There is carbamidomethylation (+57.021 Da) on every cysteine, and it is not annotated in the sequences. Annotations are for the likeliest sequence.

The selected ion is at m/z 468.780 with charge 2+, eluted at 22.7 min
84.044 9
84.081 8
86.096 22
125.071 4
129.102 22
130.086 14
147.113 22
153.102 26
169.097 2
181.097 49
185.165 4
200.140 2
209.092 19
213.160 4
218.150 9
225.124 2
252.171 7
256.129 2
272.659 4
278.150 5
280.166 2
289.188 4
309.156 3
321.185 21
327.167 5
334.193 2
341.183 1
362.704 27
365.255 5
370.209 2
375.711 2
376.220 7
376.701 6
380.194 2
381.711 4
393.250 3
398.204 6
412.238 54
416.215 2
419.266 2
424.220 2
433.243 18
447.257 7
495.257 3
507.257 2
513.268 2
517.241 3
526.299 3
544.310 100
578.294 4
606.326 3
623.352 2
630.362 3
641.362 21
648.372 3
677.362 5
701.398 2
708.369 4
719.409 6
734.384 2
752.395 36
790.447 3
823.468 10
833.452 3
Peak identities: 544.310: y6+ | 412.238: y9++ | 181.097: internal T(-18.01)P | 362.704: y8++ | 153.102: internal T(-18.01)P-CO | 147.113: y1+ | 86.096: imm. L/I | 129.102: y1-H2O+ | 321.185: y7++ | 641.362: y7+ | 130.086: y1-NH3+ | 823.468: y9+ | 218.150: y2+ | 84.081: imm. K-NH3 | 376.220: y4+ | 447.257: y5+ | 398.204: internal PASAA | 719.409: b8+ | 365.255: a4+ | 278.150: internal T(-18.01)PP | 327.167: internal PASA | 185.165: a2+ | 213.160: b2+ | 272.659: y6++ | 289.188: y3+ | 526.299: y6-H2O+ | 495.257: internal PPASAA | 393.250: b4+ | 630.362: b7-H2O+ | 790.447: b9+ | 648.372: b7+ | 256.129: internal PAS | 280.166: internal VT(-18.01)P | 424.220: internal PPASA | 200.140: y2-H2O+ | 701.398: b8-H2O+ | 169.097: internal PA | 623.352: y7-H2O+
Candidate: LVT(-18.01)PPASAAK [fairly confident]
Molecular formula: C43H73N11O12
Calculated mass: 935.5440 Da
Intensity explained: 77%
Residues the ladder does not order: none

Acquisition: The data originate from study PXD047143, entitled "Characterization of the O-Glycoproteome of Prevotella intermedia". The sample was obtained from Prevotella intermedia ATCC 25611 = DSM 20706. Conditions of this sample: strain: ATCC 25611. Proteins were digested with trypsin. Instrument = Orbitrap Fusion Lumos.